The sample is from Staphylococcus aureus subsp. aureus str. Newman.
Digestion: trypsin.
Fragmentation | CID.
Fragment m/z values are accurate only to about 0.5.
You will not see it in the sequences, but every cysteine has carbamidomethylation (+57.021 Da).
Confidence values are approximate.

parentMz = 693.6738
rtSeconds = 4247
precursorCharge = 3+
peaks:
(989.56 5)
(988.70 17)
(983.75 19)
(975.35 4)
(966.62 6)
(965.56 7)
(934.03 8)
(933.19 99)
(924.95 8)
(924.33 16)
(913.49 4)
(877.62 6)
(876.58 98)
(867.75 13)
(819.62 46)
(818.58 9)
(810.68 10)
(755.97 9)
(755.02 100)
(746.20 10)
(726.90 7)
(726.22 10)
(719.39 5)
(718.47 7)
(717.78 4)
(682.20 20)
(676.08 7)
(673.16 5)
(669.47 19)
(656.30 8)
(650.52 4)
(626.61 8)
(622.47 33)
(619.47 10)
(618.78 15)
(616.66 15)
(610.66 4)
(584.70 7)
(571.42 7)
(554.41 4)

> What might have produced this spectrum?
LTLNEGNTPLIHCENMSK(+8) (secure, 99%)

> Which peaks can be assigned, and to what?
755.02 y13++; 933.19 y16++; 876.58 y15++; 819.62 y14++; 622.47 y16+++; 669.47 y11++; 983.75 y17++; 618.78 y10++; 726.22 y12++; 656.30 y17+++; 571.42 b5; 913.49 y7

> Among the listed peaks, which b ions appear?
b5.

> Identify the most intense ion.
mz=755.02; ion=y13++; description=the last 13 residues (GNTPLIHCENMSK), charge 2+